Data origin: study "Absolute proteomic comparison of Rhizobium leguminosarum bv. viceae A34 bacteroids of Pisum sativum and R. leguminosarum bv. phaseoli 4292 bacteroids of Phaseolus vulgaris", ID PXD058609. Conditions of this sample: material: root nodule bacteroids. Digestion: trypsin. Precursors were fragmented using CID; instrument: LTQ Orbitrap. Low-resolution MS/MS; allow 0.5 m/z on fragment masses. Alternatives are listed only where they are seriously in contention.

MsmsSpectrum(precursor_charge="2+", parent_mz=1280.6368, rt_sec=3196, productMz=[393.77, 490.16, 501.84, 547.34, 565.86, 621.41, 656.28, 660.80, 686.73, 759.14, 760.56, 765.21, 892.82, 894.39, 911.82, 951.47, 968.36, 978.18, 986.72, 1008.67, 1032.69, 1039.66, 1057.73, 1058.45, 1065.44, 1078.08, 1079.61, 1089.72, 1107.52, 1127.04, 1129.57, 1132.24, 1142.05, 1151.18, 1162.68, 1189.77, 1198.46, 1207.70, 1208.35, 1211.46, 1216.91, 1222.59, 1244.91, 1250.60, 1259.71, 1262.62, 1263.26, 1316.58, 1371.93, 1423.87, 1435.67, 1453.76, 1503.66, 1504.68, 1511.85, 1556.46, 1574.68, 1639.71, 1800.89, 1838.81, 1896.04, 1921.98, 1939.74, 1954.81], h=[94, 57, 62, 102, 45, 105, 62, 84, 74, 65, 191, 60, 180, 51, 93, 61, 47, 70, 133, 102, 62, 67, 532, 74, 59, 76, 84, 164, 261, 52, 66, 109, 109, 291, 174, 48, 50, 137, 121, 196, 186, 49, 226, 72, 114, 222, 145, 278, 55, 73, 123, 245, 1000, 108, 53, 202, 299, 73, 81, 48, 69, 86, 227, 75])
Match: VHALSIGENSVHGSDAPETAAQEIK
How sure: almost certain
Elemental formula: C108H174N32O40 | Share of listed intensity explained: 62% | Backbone bonds with an ion: 14 of 24 | Protein match: Nucleoside diphosphate kinase (ndk, B5ZWZ6) | Protein's organism: Rhizobium leguminosarum | Order not fixed by the main ion series: V1-H2, L4-I6, G7-N9, S14-D15, P17-E18, A20-E23
Fragment annotation:
1503.66 → b15
1057.73 → y10
1574.68 → b16
1151.18 → b23 2+
1316.58 → y13
1107.52 → b11
1453.76 → y14
1939.74 → y19
1244.91 → b12
760.56 → y7
1162.68 → y23 2+
1089.72 → b11-H2O
1207.70 → b24 2+
986.72 → y9
1435.67 → y14-H2O
1259.71 → y12
1504.68 → b15 isotope
621.41 → b6
1008.67 → b10
1921.98 → y19-H2O
1079.61 → a11
1800.89 → b18
1954.81 → b20-H2O
1639.71 → y16
1039.66 → y10-H2O
951.47 → b19 2+
490.16 → b5-H2O
1127.04 → y22 2+